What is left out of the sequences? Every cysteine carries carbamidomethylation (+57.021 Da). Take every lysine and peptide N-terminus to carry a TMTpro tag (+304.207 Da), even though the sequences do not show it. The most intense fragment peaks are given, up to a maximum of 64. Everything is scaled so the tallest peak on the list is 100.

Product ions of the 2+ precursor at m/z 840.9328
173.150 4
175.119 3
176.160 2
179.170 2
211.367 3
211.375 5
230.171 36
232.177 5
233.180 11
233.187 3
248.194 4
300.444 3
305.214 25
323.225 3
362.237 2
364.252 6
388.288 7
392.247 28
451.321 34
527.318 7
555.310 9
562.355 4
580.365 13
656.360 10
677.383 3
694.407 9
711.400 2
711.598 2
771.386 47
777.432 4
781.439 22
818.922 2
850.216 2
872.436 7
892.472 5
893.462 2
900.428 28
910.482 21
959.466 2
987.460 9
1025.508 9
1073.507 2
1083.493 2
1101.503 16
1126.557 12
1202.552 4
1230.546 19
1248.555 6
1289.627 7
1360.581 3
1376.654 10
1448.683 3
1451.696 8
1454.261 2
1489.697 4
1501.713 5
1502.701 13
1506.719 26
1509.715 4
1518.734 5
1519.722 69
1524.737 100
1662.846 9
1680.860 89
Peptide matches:
#1 SYTDESNEK (prob. 0.99)
Modified residues: only the fixed ones; Theoretical neutral mass: 1679.8499 Da; Share of listed intensity explained: 55%; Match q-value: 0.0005; Species: Homo sapiens; Specificity: one end was not made by the enzyme; Order not fixed by the main ion series: none
Interpreted peaks: 1680.860 precursor, 771.386 b4, 451.321 y1, 900.428 b5, 392.247 b1, 305.214 intact tag, 781.439 y4, 910.482 y5, 1230.546 b8, 1101.503 b7, 580.365 y2, 1126.557 y7, 656.360 b3, 987.460 b6, 694.407 y3, 1025.508 y6, 555.310 b2, 872.436 a5, 527.318 a2, 1289.627 y8, 364.252 a1, 892.472 y5-H2O, 1202.552 a8, 562.355 y2-H2O, 677.383 y3-NH3, 959.466 a6, 1073.507 a7, 1083.493 b7-H2O, 893.462 y5-NH3

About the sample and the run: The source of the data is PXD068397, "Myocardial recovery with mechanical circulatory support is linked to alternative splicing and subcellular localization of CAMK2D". Species sampled: Homo sapiens. Enzyme used for proteolysis: trypsin. The measurements were made on Q Exactive HF-X. These are deconvoluted peaks, so an ion of higher charge, the precursor included, can appear at its 1+ m/z.